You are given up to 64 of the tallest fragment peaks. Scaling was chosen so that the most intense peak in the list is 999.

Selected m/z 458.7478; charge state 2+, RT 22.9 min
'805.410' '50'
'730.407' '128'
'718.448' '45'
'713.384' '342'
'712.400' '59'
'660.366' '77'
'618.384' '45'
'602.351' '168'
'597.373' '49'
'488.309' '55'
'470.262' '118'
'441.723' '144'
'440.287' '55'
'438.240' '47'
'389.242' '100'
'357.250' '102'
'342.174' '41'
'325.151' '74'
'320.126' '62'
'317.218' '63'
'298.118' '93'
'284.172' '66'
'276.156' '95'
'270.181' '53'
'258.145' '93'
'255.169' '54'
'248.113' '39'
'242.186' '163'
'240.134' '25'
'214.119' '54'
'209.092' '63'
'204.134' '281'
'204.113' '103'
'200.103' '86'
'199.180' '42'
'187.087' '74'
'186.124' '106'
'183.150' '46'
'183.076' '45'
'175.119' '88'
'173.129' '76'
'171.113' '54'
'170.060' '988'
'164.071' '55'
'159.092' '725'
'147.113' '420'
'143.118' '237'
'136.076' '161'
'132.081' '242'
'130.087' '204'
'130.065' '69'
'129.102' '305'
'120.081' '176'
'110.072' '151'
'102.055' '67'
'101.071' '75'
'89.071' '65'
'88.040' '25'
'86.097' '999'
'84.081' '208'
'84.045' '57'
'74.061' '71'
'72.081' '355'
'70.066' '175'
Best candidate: WQNVLEK, 0.99
Chemical formula: C42H65N11O12 | Error: -0.4 ppm | Cleavages seen: 6 of 6 | Protein's organism: Homo sapiens | Observed mass: 915.481 Da | Stretches of unproven order: none
Interpreted peaks:
'805.410' '50' (?)
'730.407' '128' (y6)
'718.448' '45' (?)
'713.384' '342' (y6-NH3)
'712.400' '59' (y6-H2O)
'660.366' '77' (?)
'618.384' '45' (?)
'602.351' '168' (y5)
'597.373' '49' (?)
'488.309' '55' (y4)
'470.262' '118' (?)
'441.723' '144' (?)
'440.287' '55' (?)
'438.240' '47' (?)
'389.242' '100' (y3)
'357.250' '102' (?)
'342.174' '41' (?)
'325.151' '74' (?)
'320.126' '62' (?)
'317.218' '63' (?)
'298.118' '93' (b2-NH3)
'284.172' '66' (?)
'276.156' '95' (y2)
'270.181' '53' (?)
'258.145' '93' (y2-H2O)
'255.169' '54' (?)
'248.113' '39' (?)
'242.186' '163' (?)
'240.134' '25' (?)
'214.119' '54' (internal-NV)
'209.092' '63' (?)
'204.134' '281' (?)
'204.113' '103' (?)
'200.103' '86' (?)
'199.180' '42' (?)
'187.087' '74' (?)
'186.124' '106' (internal-NV-CO)
'183.150' '46' (?)
'183.076' '45' (?)
'175.119' '88' (?)
'173.129' '76' (?)
'171.113' '54' (?)
'170.060' '988' (?)
'164.071' '55' (?)
'159.092' '725' (immonium W)
'147.113' '420' (y1)
'143.118' '237' (?)
'136.076' '161' (?)
'132.081' '242' (?)
'130.087' '204' (y1-NH3)
'130.065' '69' (?)
'129.102' '305' (y1-H2O)
'120.081' '176' (?)
'110.072' '151' (?)
'102.055' '67' (immonium E)
'101.071' '75' (immonium Q)
'89.071' '65' (?)
'88.040' '25' (?)
'86.097' '999' (immonium L/I)
'84.081' '208' (immonium K-NH3)
'84.045' '57' (immonium E-H2O)
'74.061' '71' (?)
'72.081' '355' (immonium V)
'70.066' '175' (?)

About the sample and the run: Species sampled: Homo sapiens. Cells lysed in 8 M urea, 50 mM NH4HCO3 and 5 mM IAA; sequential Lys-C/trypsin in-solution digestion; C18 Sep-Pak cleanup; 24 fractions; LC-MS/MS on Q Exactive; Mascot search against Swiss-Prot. Sample details: run type: fraction series; strain: MHCC97H; material: cells; health: hepatocellular carcinoma; method: Q Exactive, data-dependent LC-MS/MS; fraction: fraction 4. Precursors were fragmented using HCD.